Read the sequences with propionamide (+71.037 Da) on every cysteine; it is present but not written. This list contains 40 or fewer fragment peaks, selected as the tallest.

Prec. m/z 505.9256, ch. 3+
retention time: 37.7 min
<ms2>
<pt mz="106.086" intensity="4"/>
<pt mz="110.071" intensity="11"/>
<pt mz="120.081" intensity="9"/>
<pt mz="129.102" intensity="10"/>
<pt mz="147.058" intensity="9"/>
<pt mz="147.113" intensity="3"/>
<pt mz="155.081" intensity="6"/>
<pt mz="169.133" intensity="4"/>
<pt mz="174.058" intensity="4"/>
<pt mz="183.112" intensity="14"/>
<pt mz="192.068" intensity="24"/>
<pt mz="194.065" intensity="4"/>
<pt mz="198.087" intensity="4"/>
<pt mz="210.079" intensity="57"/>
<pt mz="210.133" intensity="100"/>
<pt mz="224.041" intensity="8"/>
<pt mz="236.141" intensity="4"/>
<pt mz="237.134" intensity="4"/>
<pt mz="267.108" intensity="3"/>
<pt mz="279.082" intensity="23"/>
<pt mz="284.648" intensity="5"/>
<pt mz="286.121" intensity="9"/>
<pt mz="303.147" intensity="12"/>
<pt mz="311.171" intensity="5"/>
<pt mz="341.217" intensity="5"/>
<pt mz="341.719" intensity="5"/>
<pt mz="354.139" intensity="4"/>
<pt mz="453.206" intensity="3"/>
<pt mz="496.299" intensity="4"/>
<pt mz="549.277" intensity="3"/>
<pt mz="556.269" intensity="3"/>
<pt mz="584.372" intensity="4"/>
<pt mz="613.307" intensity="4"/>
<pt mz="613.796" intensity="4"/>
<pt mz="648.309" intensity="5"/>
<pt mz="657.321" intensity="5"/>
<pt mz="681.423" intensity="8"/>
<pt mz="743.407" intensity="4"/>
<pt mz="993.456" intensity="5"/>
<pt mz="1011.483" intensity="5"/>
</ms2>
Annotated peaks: y5 (556.269), b2 +CK (303.147), b5 +PVN (613.307), b9++ (549.277), b10++ +E (613.796), b11++ +S (657.321), b2-NH3 (286.121), b11-H2O++ (648.309), a1 (147.058), immonium H (110.071), immonium F (120.081)
Suggested sequence: CKPVNTFVHESLA
Estimated confidence: 90%
Mods: only the fixed ones
Molecular formula: C67H106N18O20S
Calculated mass: 1514.7551 Da
Precursor mass error: -0.1 ppm
Matched intensity: 18%
Species: Bos taurus
Peptide ends: one end was not made by the enzyme
Order not shown by the fragments: C1-K2, P3-N5, T6-V8, L12-A13

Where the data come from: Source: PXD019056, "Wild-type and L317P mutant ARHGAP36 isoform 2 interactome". The sample analysed here came from Mus musculus. Sample details: strain: NIH-3T3; material: fibroblast cells; treatment: retroviral transduction of ARHGAP36-LAP; time: 24 hours after transduction; medium: DMEM with 10% calf serum; extract: LAP tandem affinity purification (anti-GFP and S-protein beads), on-bead digest. Protease for the digest: trypsin.